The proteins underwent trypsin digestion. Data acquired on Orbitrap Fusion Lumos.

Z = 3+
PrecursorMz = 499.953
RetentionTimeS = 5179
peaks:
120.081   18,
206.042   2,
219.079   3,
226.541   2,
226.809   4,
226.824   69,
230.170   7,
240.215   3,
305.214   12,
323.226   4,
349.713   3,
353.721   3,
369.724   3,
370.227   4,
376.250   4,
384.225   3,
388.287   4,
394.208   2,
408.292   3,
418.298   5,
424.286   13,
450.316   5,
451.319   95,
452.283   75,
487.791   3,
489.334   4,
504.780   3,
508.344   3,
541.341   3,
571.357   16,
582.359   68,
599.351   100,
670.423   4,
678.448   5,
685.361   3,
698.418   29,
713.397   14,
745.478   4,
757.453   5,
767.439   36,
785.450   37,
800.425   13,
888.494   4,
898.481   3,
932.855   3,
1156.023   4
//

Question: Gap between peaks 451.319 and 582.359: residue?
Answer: The spacing of 131.040 matches methionine (M), whose residue mass is 131.040.

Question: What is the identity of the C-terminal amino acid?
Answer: K (lysine).

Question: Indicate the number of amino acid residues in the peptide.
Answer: 7 residues long.

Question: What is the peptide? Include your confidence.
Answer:
#1 (tmtpro)-FFVSMMK(tmtpro) [near certain]

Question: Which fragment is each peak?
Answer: 599.351 b2, 451.319 y1, 452.283 b1, 582.359 y2, 785.450 b4, 767.439 b4-H2O, 698.418 b3, 120.081 immonium F, 571.357 a2, 713.397 y3, 800.425 y4, 424.286 a1, 305.214 intact tag, 757.453 a4, 670.423 a3, 898.481 b5-H2O, 219.079 internal-SM

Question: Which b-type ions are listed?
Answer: b1, b2, b3 and b4.